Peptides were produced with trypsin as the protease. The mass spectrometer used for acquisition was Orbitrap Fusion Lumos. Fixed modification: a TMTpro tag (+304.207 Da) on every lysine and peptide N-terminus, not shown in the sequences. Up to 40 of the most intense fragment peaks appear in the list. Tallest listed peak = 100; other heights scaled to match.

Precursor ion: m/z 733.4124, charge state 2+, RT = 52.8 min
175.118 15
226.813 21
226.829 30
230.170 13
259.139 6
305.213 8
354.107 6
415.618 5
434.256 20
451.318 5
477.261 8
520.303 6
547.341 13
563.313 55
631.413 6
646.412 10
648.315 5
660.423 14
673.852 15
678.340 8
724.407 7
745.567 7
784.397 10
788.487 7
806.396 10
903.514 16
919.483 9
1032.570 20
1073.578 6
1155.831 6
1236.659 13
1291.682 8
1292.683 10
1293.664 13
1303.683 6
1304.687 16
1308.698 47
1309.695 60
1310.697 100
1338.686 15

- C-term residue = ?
  R, that is, arginine.

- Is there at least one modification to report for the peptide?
  Nope.

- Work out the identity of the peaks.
  175.118 [y(1)], 563.313 [y(5)], 678.340 [y(6)], 806.396 [y(7)], 919.483 [y(8)], 1032.570 [y(9)], 434.256 [b(1)], 547.341 [b(2)], 660.423 [b(3)], 788.487 [b(4)], 903.514 [b(5)], 259.139 [y(2)-NH3], 1073.578 [b(7)-H2O], 724.407 [parent-H2O++], 305.213 [whole tag]

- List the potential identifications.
  EILQDSTVTR
ID confidence: 99%
Other candidates: none in contention